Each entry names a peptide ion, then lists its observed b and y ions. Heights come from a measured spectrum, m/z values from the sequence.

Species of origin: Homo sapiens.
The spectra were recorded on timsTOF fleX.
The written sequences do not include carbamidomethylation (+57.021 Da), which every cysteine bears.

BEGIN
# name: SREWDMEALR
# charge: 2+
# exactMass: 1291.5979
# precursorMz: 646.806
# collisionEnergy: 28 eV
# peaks
1118.4935 = 507 = b9
1049.4720 = 186 = y8
1005.4095 = 291 = b8
934.3723 = 515 = b7
920.4294 = 336 = y7
805.3298 = 537 = b6
734.3502 = 470 = y6
674.2892 = 373 = b5
619.3232 = 999 = y5
488.2827 = 365 = y4
288.2030 = 492 = y2
END

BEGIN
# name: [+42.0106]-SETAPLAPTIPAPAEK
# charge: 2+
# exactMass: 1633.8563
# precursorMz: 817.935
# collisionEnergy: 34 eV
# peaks
1275.7307 = 94 = y13
1204.6936 = 206 = y12
1023.5357 = 269 = b10
994.5568 = 260 = y10
923.5197 = 430 = y9
809.4040 = 139 = b8
725.4192 = 202 = y7
712.3512 = 318 = b7
641.3141 = 269 = b6
612.3351 = 372 = y6
528.2300 = 291 = b5
515.2824 = 193 = y5
444.2453 = 367 = y4
431.1772 = 999 = b4
360.1401 = 403 = b3
END

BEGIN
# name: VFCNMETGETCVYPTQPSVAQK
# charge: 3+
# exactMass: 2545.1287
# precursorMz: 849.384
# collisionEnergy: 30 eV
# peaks
1591.6226 = 92 = b13
1428.5592 = 74 = b12
1329.4908 = 191 = b11
1217.6525 = 131 = y11
1169.4602 = 78 = b10
1150.5032 = 138 = y20++
1118.5841 = 334 = y10
1070.4879 = 90 = y19++
1068.4125 = 171 = b9
1013.4664 = 46 = y18++
955.5208 = 999 = y9
947.9462 = 191 = y17++
939.3699 = 35 = b8
883.4249 = 140 = y16++
882.3484 = 156 = b7
858.4680 = 154 = y8
832.9011 = 278 = y15++
804.3903 = 83 = y14++
781.3008 = 387 = b6
757.4203 = 108 = y7
739.8690 = 217 = y13++
689.3452 = 256 = y12++
652.2582 = 285 = b5
629.3617 = 787 = y6
609.3299 = 138 = y11++
559.7957 = 681 = y10++
532.3090 = 149 = y5
521.2177 = 149 = b4
478.2640 = 907 = y9++
445.2769 = 149 = y4
429.7376 = 138 = y8++
407.1747 = 57 = b3
379.2138 = 113 = y7++
346.2085 = 315 = y3
275.1714 = 157 = y2
END

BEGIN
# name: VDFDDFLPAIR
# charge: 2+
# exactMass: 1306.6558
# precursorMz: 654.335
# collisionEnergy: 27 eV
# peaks
1093.5676 = 661 = y9
946.4993 = 985 = y8
739.2933 = 957 = b6
592.2249 = 746 = b5
569.3770 = 478 = y5
456.2929 = 999 = y4
359.2401 = 310 = y3
END

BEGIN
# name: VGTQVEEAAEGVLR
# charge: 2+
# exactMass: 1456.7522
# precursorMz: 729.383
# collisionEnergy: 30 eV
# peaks
1283.6478 = 50 = b13
1170.5637 = 251 = b12
1072.5634 = 686 = y10
1014.4738 = 474 = b10
973.4949 = 910 = y9
885.4312 = 50 = b9
844.4523 = 156 = y8
814.3941 = 318 = b8
743.3570 = 218 = b7
715.4097 = 999 = y7
644.3726 = 312 = y6
614.3144 = 279 = b6
573.3355 = 368 = y5
485.2718 = 553 = b5
444.2929 = 541 = y4
387.2714 = 480 = y3
386.2034 = 318 = b4
288.2030 = 324 = y2
258.1448 = 474 = b3
END

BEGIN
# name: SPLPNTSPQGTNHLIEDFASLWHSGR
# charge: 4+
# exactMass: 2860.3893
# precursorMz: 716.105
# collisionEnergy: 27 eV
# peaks
1417.6859 = 170 = y12
1234.0911 = 217 = y22++
1110.5502 = 471 = b21++
1083.0298 = 226 = y19++
974.9736 = 669 = b18++
913.4639 = 556 = y8
901.4394 = 565 = b17++
891.4395 = 283 = y15++
842.4268 = 377 = y7
834.4181 = 650 = y14++
765.8886 = 584 = y13++
755.3947 = 565 = y6
642.3107 = 94 = y5
610.3195 = 679 = b6
530.7698 = 716 = y9++
457.2356 = 113 = y8++
456.2314 = 999 = y4
421.7170 = 575 = y7++
298.1761 = 377 = b3
END

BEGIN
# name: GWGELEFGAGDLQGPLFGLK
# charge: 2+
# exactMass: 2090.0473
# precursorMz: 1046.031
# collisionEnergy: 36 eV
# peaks
1272.6947 = 229 = y13
1144.6361 = 853 = y11
1087.6146 = 208 = y10
972.5877 = 489 = y9
947.4258 = 656 = b9
876.3887 = 250 = b8
859.5036 = 489 = y8
819.3672 = 479 = b7
731.4451 = 364 = y7
672.2988 = 635 = b6
543.2562 = 375 = b5
464.2867 = 999 = y4
317.2183 = 458 = y3
END

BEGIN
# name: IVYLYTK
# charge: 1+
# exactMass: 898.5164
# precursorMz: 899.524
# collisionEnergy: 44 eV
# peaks
786.4396 = 225 = y6
753.4182 = 282 = b6
687.3712 = 254 = y5
652.3705 = 294 = b5
524.3079 = 560 = y4
489.3072 = 999 = b4
411.2238 = 470 = y3
376.2231 = 661 = b3
248.1605 = 232 = y2
END

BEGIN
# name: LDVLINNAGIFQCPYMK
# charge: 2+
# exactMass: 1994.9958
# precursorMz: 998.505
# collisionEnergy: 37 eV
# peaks
1442.6555 = 736 = y12
1298.7103 = 561 = b12
1170.6517 = 736 = b11
1143.5326 = 806 = y9
1023.5833 = 736 = b10
973.4270 = 456 = y7
910.4993 = 386 = b9
853.4778 = 999 = b8
698.3000 = 824 = y5
668.3978 = 561 = b6
554.3548 = 929 = b5
538.2694 = 175 = y4
END

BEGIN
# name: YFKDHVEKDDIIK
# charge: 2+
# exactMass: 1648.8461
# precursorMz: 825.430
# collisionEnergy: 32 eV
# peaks
1211.6266 = 283 = y10
1162.5527 = 783 = b9
1096.5997 = 567 = y9
860.4724 = 688 = y7
790.3882 = 526 = b6
731.4298 = 716 = y6
691.3198 = 391 = b5
554.2609 = 716 = b4
488.3079 = 999 = y4
END

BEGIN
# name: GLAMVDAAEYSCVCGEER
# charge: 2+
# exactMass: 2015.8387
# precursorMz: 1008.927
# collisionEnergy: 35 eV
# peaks
1288.4933 = 159 = y10
1159.4507 = 177 = y9
1108.4979 = 88 = b11
1021.4659 = 195 = b10
996.3873 = 495 = y8
858.4026 = 460 = b9
749.3246 = 442 = y6
729.3600 = 407 = b8
658.3229 = 124 = b7
650.2562 = 999 = y5
490.2256 = 699 = y4
END

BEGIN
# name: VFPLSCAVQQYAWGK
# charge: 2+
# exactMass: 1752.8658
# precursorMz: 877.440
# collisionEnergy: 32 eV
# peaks
1550.7461 = 584 = b13
1507.7362 = 627 = y13
1364.6667 = 436 = b12
1297.5994 = 638 = y11
1293.6296 = 521 = b11
1210.5674 = 393 = y10
1130.5663 = 542 = b10
1050.5367 = 500 = y9
1002.5077 = 255 = b9
979.4996 = 276 = y8
880.4312 = 999 = y7
874.4492 = 106 = b8
775.3807 = 446 = b7
752.3726 = 521 = y6
704.3436 = 893 = b6
624.3140 = 627 = y5
461.2507 = 670 = y4
457.2809 = 542 = b4
390.2136 = 595 = y3
344.1969 = 819 = b3
247.1441 = 680 = b2
END

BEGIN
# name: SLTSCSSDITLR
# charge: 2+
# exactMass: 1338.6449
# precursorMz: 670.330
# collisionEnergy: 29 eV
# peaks
1139.5361 = 824 = y10
1038.4884 = 999 = y9
951.4564 = 255 = y8
951.4088 = 474 = b9
838.3247 = 474 = b8
791.4258 = 700 = y7
723.2978 = 299 = b7
704.3937 = 394 = y6
617.3617 = 452 = y5
549.2337 = 547 = b5
502.3347 = 539 = y4
389.2507 = 168 = y3
389.2031 = 663 = b4
302.1711 = 430 = b3
END